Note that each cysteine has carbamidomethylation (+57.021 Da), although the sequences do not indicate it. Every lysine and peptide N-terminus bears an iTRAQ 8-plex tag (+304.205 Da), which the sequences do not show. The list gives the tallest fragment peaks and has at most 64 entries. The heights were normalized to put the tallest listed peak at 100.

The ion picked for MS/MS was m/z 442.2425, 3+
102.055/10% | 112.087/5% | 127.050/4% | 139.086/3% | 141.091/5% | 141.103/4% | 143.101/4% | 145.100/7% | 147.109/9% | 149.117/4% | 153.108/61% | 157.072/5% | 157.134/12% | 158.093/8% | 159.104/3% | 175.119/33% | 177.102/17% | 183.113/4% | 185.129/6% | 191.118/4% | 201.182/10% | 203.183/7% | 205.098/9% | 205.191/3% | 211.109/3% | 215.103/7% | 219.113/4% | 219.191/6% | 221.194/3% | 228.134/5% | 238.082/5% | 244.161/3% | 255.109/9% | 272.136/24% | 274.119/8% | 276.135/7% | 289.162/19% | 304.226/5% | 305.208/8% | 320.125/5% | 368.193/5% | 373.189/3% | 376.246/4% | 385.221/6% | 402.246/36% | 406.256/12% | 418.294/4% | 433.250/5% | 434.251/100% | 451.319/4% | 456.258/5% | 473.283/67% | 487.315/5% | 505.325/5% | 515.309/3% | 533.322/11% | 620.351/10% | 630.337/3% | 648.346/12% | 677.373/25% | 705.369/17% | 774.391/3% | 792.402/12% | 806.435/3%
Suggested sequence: EVDGFALNR [0.99]
Modified residues: only the fixed ones
Precursor mass error: -2.5 ppm
Intensity explained: 70%
Order taken from the database: none
Marked peaks:
102.055/10% (imm. E) | 112.087/5% (imm. R-NH3) | 127.050/4% (unassigned) | 139.086/3% (unassigned) | 141.091/5% (unassigned) | 141.103/4% (unassigned) | 143.101/4% (unassigned) | 145.100/7% (unassigned) | 147.109/9% (unassigned) | 149.117/4% (unassigned) | 153.108/61% (unassigned) | 157.072/5% (unassigned) | 157.134/12% (int. AL-CO) | 158.093/8% (y1-NH3) | 159.104/3% (unassigned) | 175.119/33% (y1) | 177.102/17% (int. GF-CO) | 183.113/4% (unassigned) | 185.129/6% (int. AL) | 191.118/4% (int. FA-CO) | 201.182/10% (unassigned) | 203.183/7% (unassigned) | 205.098/9% (int. GF) | 205.191/3% (unassigned) | 211.109/3% (unassigned) | 215.103/7% (int. VD) | 219.113/4% (int. FA) | 219.191/6% (unassigned) | 221.194/3% (unassigned) | 228.134/5% (int. LN) | 238.082/5% (unassigned) | 244.161/3% (unassigned) | 255.109/9% (unassigned) | 272.136/24% (y2-NH3) | 274.119/8% (unassigned) | 276.135/7% (int. GFA) | 289.162/19% (y2) | 304.226/5% (unassigned) | 305.208/8% (unassigned) | 320.125/5% (int. DGF) | 368.193/5% (unassigned) | 373.189/3% (unassigned) | 376.246/4% (unassigned) | 385.221/6% (y3-NH3) | 402.246/36% (y3) | 406.256/12% (a1) | 418.294/4% (unassigned) | 433.250/5% (unassigned) | 434.251/100% (b1) | 451.319/4% (unassigned) | 456.258/5% (y4-NH3) | 473.283/67% (y4) | 487.315/5% (unassigned) | 505.325/5% (a2) | 515.309/3% (b2-H2O) | 533.322/11% (b2) | 620.351/10% (y5) | 630.337/3% (b3-H2O) | 648.346/12% (b3) | 677.373/25% (y6) | 705.369/17% (b4) | 774.391/3% (y7-H2O) | 792.402/12% (y7) | 806.435/3% (unassigned)

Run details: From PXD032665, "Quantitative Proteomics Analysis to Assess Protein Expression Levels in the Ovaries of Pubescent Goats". In terms of species, the sample is from Capra hircus. Enzyme: trypsin. Note that the instrument was Q Exactive HF.